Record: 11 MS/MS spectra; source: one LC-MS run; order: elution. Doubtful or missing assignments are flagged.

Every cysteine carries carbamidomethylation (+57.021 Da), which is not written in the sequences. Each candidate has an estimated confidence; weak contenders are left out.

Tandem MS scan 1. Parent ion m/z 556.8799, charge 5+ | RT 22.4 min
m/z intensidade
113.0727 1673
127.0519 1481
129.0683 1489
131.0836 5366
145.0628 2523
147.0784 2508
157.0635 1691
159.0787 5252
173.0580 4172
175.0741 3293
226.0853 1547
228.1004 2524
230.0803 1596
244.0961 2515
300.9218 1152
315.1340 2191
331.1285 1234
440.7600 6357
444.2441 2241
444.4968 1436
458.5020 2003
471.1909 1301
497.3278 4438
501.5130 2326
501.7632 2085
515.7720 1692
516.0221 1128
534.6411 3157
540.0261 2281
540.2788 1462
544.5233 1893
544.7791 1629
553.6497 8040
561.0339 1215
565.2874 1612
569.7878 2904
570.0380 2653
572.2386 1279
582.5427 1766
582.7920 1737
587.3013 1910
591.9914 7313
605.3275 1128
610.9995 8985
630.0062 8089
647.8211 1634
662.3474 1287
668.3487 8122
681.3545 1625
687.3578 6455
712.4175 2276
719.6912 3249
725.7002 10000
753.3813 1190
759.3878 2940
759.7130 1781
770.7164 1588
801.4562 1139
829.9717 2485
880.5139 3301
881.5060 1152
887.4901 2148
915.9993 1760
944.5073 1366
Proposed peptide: ASSSSSTNGNGGN(+0.98)GGGRPPKEPATNPPRK
Estimated confidence: strong
Close rivals: none close
Matched intensity: 51%; Bonds covered: 9 of 28
Marked peaks:
610.9995	y18^3
630.0062	y19^3
553.6497	y16^3
591.9914	y17^3
440.7600	y8^2
131.0836	a2
159.0787	b2
497.3278	y4
173.0580	internal GN(+0.98)
880.5139	y8
175.0741	internal SS
534.6411	y15^3
228.1004	b3-H2O
145.0628	internal GN(+0.98)-CO
147.0784	internal SS-CO
829.9717	y16^2
712.4175	y6
315.1340	b4-H2O
887.4901	y17^2
915.9993	y18^2
157.0635	internal SS-H2O
230.0803	internal GGN(+0.98)
944.5073	y19^2
801.4562	y15^2

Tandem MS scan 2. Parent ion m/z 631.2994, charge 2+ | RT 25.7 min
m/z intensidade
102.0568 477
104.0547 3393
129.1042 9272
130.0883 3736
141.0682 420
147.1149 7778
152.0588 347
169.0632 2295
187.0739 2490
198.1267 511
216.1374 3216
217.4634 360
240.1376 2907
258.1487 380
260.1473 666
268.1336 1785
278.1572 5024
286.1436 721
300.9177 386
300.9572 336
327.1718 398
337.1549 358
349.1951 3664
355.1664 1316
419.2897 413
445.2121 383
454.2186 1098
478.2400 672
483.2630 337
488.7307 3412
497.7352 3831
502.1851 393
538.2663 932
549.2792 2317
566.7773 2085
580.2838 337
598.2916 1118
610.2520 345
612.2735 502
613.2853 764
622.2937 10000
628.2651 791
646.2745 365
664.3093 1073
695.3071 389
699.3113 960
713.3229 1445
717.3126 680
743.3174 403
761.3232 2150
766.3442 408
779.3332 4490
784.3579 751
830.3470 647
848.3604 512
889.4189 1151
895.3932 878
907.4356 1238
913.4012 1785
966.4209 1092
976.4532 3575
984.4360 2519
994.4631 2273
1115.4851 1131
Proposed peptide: EGVS(-18.01)KDDAEAMK
Estimated confidence: strong
Close rivals: none close
Matched intensity: 81%; Bonds covered: 11 of 11
Marked peaks:
622.2937	prec-H2O^2
129.1042	y1-H2O
147.1149	y1
278.1572	y2
779.3332	y7
130.0883	y1-NH3
349.1951	y3
976.4532	y9
488.7307	y9^2
104.0547	M immonium
984.4360	b10
187.0739	b2
549.2792	y5
169.0632	b2-H2O
761.3232	y7-H2O
566.7773	y11^2
268.1336	b3-H2O
913.4012	b9
713.3229	b7
355.1664	b4
907.4356	y8
889.4189	y8-H2O
1115.4851	b11
598.2916	b6
454.2186	y8^2
966.4209	b10-H2O
664.3093	y6
538.2663	y10^2
895.3932	b9-H2O
784.3579	b8
286.1436	b3
478.2400	y4
260.1473	y2-H2O
198.1267	internal S(-18.01)K
102.0568	a1
766.3442	b8-H2O
327.1718	a4
695.3071	b7-H2O
445.2121	y8-H2O^2
258.1487	a3
337.1549	b4-H2O
580.2838	b6-H2O
483.2630	b5

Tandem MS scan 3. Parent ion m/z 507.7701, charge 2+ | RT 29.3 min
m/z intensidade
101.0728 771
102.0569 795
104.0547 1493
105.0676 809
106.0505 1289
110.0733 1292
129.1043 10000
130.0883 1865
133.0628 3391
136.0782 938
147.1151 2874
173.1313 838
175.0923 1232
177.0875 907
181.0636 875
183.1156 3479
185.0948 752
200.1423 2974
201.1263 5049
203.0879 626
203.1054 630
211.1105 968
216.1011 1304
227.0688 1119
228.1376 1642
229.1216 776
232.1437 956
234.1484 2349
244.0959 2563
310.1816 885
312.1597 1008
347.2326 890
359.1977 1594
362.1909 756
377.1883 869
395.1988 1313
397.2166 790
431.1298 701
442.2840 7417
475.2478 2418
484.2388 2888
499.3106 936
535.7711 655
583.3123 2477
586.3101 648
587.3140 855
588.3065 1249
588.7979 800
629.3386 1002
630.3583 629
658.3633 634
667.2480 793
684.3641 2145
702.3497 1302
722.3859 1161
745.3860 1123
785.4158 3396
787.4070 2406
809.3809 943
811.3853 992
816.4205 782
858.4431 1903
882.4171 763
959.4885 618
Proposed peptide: EVTTVSSYK at M+1
Estimated confidence: very strong
Close rivals: none close
Matched intensity: 35%; Bonds covered: 7 of 8
Marked peaks:
129.1043	y1-H2O
201.1263	a2
785.4158	y7
484.2388	y4
147.1151	y1
583.3123	y5
684.3641	y6
130.0883	y1-NH3
312.1597	b3-H2O
211.1105	b2-H2O
136.0782	Y immonium
310.1816	y2
102.0569	a1
397.2166	y3
229.1216	b2

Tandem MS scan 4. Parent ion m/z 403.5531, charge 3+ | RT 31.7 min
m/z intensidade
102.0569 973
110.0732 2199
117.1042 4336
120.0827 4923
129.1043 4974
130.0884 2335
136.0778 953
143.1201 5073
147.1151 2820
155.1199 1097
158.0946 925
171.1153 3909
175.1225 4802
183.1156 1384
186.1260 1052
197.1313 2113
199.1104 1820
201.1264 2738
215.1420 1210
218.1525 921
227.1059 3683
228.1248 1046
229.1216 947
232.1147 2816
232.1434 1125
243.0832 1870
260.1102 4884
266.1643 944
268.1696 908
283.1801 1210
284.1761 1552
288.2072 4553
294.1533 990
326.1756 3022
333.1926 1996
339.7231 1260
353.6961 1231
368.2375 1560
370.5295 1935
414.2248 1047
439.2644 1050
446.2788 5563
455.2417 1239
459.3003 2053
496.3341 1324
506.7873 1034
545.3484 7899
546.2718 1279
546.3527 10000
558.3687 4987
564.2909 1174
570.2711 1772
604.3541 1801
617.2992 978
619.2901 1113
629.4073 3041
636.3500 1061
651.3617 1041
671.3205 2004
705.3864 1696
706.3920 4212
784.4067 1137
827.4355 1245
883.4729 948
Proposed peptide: VPEVLTN(+0.98)GNHK
Estimated confidence: very strong
Close rivals: none close
Matched intensity: 21%; Bonds covered: 9 of 10
Marked peaks:
129.1043	y1-H2O
326.1756	b3
147.1151	y1
130.0884	y1-NH3
110.0732	H immonium
197.1313	b2
671.3205	y6
370.5295	y10^3
570.2711	y5
284.1761	y2
455.2417	y4
784.4067	y7
228.1248	y4^2
102.0569	E immonium
883.4729	y8
266.1643	y2-H2O

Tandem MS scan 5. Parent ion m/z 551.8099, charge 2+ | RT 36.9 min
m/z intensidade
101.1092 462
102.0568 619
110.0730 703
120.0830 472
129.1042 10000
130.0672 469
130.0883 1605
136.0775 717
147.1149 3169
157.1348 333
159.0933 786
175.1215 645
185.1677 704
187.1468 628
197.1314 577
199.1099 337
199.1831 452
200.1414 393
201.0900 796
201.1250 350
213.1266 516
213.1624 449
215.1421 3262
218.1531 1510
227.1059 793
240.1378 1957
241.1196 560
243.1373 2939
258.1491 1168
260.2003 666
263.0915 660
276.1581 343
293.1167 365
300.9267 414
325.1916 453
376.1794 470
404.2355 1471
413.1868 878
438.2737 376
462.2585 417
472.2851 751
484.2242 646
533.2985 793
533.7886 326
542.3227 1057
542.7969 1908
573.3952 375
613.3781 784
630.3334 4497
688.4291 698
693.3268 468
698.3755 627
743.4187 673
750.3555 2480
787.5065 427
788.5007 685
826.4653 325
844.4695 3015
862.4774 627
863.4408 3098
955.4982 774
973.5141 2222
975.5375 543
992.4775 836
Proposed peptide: KETLPEWAK at M+1
Estimated confidence: very strong
Close rivals: none close
Matched intensity: 56%; Bonds covered: 7 of 8
Marked peaks:
129.1042	y1-H2O
630.3334	y5
147.1149	y1
844.4695	y7
973.5141	y8
240.1378	b2-H2O
542.7969	prec-NH3^2
130.0883	y1-NH3
218.1531	y2
404.2355	y3
258.1491	b2
413.1868	internal PEW
159.0933	W immonium
955.4982	b8
472.2851	b4
743.4187	y6
484.2242	internal PEWA
698.3755	b6
102.0568	E immonium
241.1196	b2-NH3
101.1092	a1
200.1414	y2-H2O
201.1250	y2-NH3
826.4653	y7-H2O

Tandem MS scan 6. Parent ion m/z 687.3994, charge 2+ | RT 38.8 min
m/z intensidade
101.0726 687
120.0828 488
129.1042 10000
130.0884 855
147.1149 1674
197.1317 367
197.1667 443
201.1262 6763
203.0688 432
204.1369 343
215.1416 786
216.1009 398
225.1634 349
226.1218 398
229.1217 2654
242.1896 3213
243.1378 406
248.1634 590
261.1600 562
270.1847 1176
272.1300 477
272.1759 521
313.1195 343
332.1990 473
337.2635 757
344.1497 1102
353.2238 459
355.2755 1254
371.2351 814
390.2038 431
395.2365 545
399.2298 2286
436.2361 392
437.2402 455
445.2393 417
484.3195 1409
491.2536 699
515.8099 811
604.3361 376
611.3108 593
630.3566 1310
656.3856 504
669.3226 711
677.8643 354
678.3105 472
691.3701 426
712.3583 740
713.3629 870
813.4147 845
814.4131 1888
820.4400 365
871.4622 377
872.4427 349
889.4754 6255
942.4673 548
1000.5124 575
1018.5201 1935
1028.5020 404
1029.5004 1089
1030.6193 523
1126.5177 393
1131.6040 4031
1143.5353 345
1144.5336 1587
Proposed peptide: LKLEPTSLTNEK at M+1
Estimated confidence: very strong
Close rivals: none close
Matched intensity: 55%; Bonds covered: 9 of 11
Marked peaks:
129.1042	y1-H2O
889.4754	y8
1131.6040	y10
242.1896	b2
399.2298	internal PTSL
1018.5201	y9
147.1149	y1
484.3195	b4
630.3566	y11^2
355.2755	b3
130.0884	y1-NH3
371.2351	internal KLE
337.2635	b3-H2O
491.2536	y4
1000.5124	y9-H2O
353.2238	internal KLE-H2O
390.2038	y3
691.3701	y6
445.2393	y8^2
436.2361	y8-H2O^2
871.4622	y8-H2O
604.3361	y5
225.1634	b2-NH3
872.4427	y8-NH3

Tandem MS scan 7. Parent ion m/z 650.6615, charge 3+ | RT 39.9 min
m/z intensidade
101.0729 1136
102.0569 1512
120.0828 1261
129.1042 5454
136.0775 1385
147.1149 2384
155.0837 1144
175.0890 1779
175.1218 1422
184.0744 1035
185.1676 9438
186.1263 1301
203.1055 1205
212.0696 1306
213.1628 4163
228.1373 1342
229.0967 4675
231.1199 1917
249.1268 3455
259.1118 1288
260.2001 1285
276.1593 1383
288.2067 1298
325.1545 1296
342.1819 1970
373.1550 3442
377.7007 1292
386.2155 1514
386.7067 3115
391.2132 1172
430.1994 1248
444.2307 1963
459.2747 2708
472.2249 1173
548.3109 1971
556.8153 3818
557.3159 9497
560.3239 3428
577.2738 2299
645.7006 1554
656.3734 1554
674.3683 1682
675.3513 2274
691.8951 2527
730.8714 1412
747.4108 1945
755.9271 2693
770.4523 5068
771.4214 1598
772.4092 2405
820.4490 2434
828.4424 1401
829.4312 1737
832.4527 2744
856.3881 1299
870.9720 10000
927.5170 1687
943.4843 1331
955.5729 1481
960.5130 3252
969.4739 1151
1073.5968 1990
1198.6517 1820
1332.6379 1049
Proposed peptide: EFNVKPYN(+0.98)EGPNTGNLR
Estimated confidence: weak
Close rivals: EFNVKPYNEGPN(+0.98)TGNLR (weak)
Marked peaks for the leading candidate:
249.1268	a2
373.1550	b3-H2O
560.3239	y5
459.2747	y4
674.3683	y6
771.4214	y7
386.2155	y7^2
102.0569	a1
175.1218	y1
730.8714	y13^2
828.4424	y8
136.0775	Y immonium
288.2067	y2
377.7007	y7-NH3^2
259.1118	b2-H2O
120.0828	F immonium
472.2249	b4-H2O
1332.6379	y12

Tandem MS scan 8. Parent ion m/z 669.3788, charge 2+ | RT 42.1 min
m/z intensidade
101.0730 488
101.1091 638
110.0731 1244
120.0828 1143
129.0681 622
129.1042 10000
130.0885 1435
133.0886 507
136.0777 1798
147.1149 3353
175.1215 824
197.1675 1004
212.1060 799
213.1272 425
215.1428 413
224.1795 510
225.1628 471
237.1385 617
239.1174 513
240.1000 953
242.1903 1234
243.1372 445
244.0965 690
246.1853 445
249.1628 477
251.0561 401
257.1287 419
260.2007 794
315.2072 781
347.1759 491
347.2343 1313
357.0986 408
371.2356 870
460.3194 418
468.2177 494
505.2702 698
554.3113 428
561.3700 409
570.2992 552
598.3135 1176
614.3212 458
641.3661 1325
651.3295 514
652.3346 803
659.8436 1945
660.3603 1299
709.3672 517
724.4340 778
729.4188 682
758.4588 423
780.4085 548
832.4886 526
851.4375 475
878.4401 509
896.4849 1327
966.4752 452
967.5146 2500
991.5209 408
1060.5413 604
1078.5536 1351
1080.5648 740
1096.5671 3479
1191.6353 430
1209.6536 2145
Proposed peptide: KLEAGDYTLSLK
Estimated confidence: very strong
Close rivals: none close
Matched intensity: 61%; Bonds covered: 10 of 11
Marked peaks:
129.1042	y1-H2O
1096.5671	y10
147.1149	y1
967.5146	y9
1209.6536	y11
136.0777	Y immonium
130.0885	y1-NH3
1078.5536	b10
896.4849	y8
347.2343	y3
242.1903	b2
371.2356	b3
260.2007	y2
724.4340	y6
244.0965	internal AGD
101.1091	a1
129.0681	internal AG
1060.5413	b10-H2O
224.1795	b2-H2O
878.4401	b8
101.0730	internal AG-CO
225.1628	b2-NH3
614.3212	b6
243.1372	internal LE
1191.6353	b11
460.3194	y4
215.1428	internal TL
561.3700	y5
991.5209	b9

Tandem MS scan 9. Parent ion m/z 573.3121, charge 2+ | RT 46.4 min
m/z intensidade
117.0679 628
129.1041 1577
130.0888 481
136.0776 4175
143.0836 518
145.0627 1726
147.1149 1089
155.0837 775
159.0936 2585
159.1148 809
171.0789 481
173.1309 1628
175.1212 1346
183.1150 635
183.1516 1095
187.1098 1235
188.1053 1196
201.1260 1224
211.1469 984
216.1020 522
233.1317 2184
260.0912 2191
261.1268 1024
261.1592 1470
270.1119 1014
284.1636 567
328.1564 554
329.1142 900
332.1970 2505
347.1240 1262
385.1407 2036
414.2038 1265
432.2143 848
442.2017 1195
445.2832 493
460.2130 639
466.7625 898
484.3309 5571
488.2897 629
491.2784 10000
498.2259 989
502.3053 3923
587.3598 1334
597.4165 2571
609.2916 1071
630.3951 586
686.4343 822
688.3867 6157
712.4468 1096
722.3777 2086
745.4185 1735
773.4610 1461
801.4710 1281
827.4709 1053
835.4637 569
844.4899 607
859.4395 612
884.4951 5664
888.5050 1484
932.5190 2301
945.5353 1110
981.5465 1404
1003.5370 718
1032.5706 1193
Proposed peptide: YPGDDIPVIR at M+1
Estimated confidence: very strong
Close rivals: none close
Matched intensity: 39%; Bonds covered: 7 of 9
Marked peaks:
491.2784	y9^2
884.4951	y8
484.3309	y4
136.0776	Y immonium
597.4165	y5
233.1317	a2
385.1407	internal PGDD
981.5465	y9
175.1212	y1
712.4468	y6
827.4709	y7
261.1268	b2
270.1119	internal PGD
498.2259	internal PGDDI

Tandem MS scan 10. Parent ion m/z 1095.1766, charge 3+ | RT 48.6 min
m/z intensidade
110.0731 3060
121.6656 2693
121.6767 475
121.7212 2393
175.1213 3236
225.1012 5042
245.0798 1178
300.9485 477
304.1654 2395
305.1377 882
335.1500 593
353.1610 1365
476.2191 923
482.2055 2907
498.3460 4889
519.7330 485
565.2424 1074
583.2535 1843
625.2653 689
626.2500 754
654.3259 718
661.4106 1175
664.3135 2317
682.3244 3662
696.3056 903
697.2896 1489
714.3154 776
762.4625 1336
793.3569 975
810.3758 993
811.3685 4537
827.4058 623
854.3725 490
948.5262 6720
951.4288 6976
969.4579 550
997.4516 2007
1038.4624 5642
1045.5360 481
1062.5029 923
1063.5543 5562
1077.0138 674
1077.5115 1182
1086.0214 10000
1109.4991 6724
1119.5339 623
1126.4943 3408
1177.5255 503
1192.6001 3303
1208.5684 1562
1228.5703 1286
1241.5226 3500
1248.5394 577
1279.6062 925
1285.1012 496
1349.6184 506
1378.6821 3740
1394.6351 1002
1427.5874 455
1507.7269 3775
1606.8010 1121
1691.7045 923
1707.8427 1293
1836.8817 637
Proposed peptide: EDINNGAISMN(+0.98)GEKVESVDAVASPSNSFDER at M+1
Estimated confidence: strong
Close rivals: none close
Matched intensity: 30%; Bonds covered: 13 of 30
Marked peaks:
951.4288	y8
1109.4991	y10
1038.4624	y9
175.1213	y1
304.1654	y2
1208.5684	y11
697.2896	b7-NH3
1228.5703	y23^2
245.0798	b2
1394.6351	y13
810.3758	b8-NH3
1279.6062	y12
476.2191	y8^2
696.3056	b7-H2O
714.3154	b7
626.2500	b6-NH3
625.2653	b6-H2O
1119.5339	y21^2
827.4058	b8
1285.1012	y24^2
854.3725	y7
519.7330	y9^2

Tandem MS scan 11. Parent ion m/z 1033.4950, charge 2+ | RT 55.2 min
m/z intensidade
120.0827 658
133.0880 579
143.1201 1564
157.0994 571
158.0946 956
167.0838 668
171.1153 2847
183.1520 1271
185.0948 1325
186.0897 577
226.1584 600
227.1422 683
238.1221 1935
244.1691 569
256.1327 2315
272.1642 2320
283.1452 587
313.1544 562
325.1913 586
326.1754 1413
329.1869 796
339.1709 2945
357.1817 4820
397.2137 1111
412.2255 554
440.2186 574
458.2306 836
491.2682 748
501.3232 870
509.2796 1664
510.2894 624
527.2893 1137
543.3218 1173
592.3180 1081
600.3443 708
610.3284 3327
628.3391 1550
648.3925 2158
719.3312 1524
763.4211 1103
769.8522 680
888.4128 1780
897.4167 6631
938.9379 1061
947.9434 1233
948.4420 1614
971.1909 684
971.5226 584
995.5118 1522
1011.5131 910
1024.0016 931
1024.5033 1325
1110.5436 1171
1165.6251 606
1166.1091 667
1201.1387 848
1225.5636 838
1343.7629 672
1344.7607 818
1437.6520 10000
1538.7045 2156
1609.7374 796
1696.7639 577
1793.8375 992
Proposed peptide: GLTPSATPDDDTMDFNRVL at M+1
Estimated confidence: very strong
Close rivals: none close
Matched intensity: 71%; Bonds covered: 12 of 18
Marked peaks:
1437.6520	y12
897.4167	y16^2
357.1817	internal TPSA
610.3284	b7-H2O
171.1153	b2
272.1642	b3
256.1327	internal PSA
648.3925	y5
1538.7045	y13
238.1221	internal PSA-H2O
888.4128	y16-H2O^2
509.2796	b6-H2O
948.4420	y17^2 13C
143.1201	a2
628.3391	b7
719.3312	y12^2
995.5118	y8
185.0948	internal PS
947.9434	y17^2
1110.5436	y9
527.2893	b6
763.4211	y6
938.9379	y17-H2O^2
1793.8375	y16
501.3232	y4
1225.5636	y10
1609.7374	y14
600.3443	a7
769.8522	y13^2
167.0838	internal PS-H2O
120.0827	F immonium
1696.7639	y15
157.0994	internal PS-CO
244.1691	a3

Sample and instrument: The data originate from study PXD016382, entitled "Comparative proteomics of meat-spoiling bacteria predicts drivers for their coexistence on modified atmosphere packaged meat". Sample conditions: material: bacterial cells; medium: meat simulation medium; time: exponential growth phase. Protein cleavage by trypsin. MS/MS on Q Exactive HF-X, fragmentation by HCD.